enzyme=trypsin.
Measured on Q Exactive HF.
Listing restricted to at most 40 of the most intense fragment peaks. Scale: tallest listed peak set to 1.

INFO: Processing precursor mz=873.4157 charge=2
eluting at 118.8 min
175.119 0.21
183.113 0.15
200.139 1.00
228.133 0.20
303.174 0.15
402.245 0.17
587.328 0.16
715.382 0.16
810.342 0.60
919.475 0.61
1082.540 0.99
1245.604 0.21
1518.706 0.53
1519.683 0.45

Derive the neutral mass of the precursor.
The neutral mass is 1744.817 Da, from (m/z − 1.00728) × 2.

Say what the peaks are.
y1 +R 175.119, y2 +Q 303.174, y3 +V 402.245, y5 +GQ 587.328, y6 +Q 715.382, y8 +GF 919.475, y9 +Y 1082.540, y10 +Y 1245.604, y13 +GDT 1518.706, b2 +NL 228.133, b7-NH3 810.342, a2 200.139

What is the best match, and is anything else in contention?
1) NLGDTYYGFQGQVQR (prob. 0.99)